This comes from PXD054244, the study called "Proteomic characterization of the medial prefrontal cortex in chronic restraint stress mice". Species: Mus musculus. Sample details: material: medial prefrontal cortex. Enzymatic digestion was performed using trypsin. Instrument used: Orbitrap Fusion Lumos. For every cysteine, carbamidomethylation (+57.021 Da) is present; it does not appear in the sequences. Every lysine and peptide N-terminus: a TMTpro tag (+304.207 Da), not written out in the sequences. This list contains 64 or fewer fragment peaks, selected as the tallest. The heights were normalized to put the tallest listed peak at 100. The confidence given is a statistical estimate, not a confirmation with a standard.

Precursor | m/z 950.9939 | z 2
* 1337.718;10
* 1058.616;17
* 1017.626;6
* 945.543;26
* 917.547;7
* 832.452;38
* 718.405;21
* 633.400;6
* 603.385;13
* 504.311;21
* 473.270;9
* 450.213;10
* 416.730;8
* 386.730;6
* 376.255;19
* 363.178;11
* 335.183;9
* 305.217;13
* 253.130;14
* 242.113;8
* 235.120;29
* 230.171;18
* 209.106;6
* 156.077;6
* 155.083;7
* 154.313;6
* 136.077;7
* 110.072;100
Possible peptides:
1. AQVDNLLYDSPGAHP - 99%
PTMs: only the fixed ones; Elemental formula: C78[13C]7H130N20[15N]2O27; Monoisotopic mass: 1899.9651 Da; Intensity explained: 78%; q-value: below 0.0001; Protein match: Spermatogenesis-associated protein 2-like protein (Spata2l, Q8BNN1); Position in protein: 412-426; Order not fixed by the main ion series: Y8-A13, H14-P15
Peak identities:
253.130 → y2 +HP
376.255 → b1 +A
504.311 → b2 +Q
603.385 → b3 +V
718.405 → b4 +D
832.452 → b5 +N
945.543 → b6 +L
1058.616 → b7 +L
235.120 → y2-H2O
363.178 → y4-H2O
155.083 → int PG
209.106 → int AH
242.113 → int SPG
110.072 → imm. H
136.077 → imm. Y
305.217 → cleaved tag